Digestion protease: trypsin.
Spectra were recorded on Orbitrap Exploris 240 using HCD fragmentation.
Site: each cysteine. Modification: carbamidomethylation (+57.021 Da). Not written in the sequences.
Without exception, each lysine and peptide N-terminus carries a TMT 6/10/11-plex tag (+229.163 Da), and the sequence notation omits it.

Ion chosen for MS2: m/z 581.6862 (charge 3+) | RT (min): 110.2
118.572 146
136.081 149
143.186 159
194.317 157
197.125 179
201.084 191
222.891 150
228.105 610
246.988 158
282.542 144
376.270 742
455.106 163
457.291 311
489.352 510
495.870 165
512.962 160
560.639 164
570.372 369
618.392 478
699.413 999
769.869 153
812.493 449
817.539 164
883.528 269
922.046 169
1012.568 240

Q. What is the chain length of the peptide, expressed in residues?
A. The peptide has 11 residues.

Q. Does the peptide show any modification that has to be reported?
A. Negative.

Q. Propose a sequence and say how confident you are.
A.
1. NLIELAELELK, probability 0.99

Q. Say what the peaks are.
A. 201.08 is internal AE | 376.27 is y1 | 457.29 is b2 | 489.35 is y2 | 570.37 is b3 | 618.39 is y3 | 699.41 is b4 | 812.49 is b5 | 883.53 is b6 | 1012.57 is b7